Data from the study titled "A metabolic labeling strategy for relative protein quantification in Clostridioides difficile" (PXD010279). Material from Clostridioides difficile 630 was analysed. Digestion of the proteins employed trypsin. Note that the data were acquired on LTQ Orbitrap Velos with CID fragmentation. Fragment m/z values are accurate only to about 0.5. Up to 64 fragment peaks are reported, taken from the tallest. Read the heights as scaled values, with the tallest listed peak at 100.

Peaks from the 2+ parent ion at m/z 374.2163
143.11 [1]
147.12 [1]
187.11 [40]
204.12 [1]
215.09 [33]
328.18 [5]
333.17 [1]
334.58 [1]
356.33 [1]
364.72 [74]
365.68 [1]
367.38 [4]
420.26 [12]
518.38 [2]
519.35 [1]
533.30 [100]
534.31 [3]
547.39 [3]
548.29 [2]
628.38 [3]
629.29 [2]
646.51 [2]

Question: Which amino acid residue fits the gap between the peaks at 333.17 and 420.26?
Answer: The peaks are 87.09 apart, matching serine (S) with residue mass 87.03.

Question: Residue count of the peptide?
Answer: 7 amino acid residues.

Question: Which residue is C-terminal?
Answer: Lysine (K).

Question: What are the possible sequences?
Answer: TLISGEK
Posterior probability: 99%

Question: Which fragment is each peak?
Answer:
m/z 147.12: y1
m/z 187.11: a2
m/z 215.09: b2
m/z 328.18: b3
m/z 333.17: y3
m/z 364.72: parent-H2O^2
m/z 420.26: y4
m/z 533.30: y5
m/z 534.31: y5 iso1
m/z 628.38: y6-H2O